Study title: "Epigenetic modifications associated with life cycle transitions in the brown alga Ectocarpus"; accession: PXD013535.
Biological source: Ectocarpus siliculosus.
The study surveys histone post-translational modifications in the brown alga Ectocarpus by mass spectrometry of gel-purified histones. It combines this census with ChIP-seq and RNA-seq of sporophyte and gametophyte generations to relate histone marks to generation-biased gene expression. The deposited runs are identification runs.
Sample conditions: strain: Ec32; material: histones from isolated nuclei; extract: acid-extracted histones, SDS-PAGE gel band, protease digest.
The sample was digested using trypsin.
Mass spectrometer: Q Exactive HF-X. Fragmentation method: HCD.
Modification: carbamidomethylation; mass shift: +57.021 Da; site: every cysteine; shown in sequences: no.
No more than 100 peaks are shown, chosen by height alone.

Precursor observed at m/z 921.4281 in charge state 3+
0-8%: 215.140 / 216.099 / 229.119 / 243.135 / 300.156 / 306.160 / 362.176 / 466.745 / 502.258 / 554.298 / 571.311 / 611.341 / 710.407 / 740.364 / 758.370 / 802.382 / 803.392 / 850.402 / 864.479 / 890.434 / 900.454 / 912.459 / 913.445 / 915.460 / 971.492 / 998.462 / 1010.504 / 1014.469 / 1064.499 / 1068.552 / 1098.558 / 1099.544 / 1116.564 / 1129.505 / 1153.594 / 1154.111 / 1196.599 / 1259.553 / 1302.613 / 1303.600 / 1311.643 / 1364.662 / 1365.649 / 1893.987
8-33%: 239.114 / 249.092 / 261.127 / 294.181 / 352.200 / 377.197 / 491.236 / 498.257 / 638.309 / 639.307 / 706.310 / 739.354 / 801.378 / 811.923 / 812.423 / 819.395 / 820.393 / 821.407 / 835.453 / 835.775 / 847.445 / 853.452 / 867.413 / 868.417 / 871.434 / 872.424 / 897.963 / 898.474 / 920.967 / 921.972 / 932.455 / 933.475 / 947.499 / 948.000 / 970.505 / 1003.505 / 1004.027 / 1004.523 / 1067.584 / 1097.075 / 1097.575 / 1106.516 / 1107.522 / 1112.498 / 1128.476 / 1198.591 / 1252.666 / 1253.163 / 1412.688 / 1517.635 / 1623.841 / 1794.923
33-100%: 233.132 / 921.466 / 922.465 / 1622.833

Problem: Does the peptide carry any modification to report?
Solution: Yes, report oxidation on M1 and oxidation on M15.

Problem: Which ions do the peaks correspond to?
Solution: 819.395 is b(7); 867.413 is y(7); 491.236 is y(4); 739.354 is y(6); 638.309 is y(5); 249.092 is b(2); 1003.505 is b(9); 1517.635 is y(13); 1112.498 is y(9); 820.393 is b(7) M+1; 706.310 is b(6); 801.378 is b(7)-H2O; 377.197 is y(3); 868.417 is y(7) M+1; 639.307 is y(5) M+1; 300.156 is internal LEG; 306.160 is y(2); 362.176 is b(3); 850.402 is y(7)-NH3; 740.364 is y(6) M+1; 1259.553 is y(10); 915.460 is b(8)-NH3; 802.382 is b(7)-H2O M+1; 998.462 is y(8); 803.392 is b(7)-H2O M+2

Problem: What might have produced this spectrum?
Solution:
* M[+15.9949]TLESQIIALEGSNM[+15.9949]NMQTFNAMR: 0.98

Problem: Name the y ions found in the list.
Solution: y2, y3, y4, y5, y6, y7, y8, y9, y10 and y13.

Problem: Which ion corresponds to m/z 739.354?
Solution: The annotation at m/z 739.354 is y(6), which stands for the last 6 residues (TFNAMR), charge 1+.